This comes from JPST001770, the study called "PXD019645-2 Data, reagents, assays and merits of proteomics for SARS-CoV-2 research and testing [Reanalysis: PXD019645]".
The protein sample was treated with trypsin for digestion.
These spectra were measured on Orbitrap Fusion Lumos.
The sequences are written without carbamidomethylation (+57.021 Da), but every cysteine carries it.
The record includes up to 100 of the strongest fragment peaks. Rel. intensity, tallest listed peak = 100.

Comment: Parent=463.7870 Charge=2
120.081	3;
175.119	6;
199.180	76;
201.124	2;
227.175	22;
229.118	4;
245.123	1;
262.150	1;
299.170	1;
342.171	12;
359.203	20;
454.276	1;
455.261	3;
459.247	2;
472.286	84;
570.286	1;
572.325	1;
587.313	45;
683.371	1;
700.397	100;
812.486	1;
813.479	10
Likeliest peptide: LIIDLPSR
ID confidence: 99%
Not ruled out: none
Modified residues: none | Calculated mass: 925.5597 Da | Precursor mass error: -0.2 ppm | Explained intensity: 95% | Observed mass: 925.559 Da | Residues the ladder does not order: none
Marked peaks: 175.12 y1, 262.15 y2, 359.20 y3, 472.29 y4, 587.31 y5, 700.40 y6, 813.48 y7, 227.18 b2, 245.12 y2-NH3, 454.28 y4-H2O, 455.26 y4-NH3, 570.29 y5-NH3, 683.37 y6-NH3, 199.18 a2, 201.12 int ID-CO, 229.12 int ID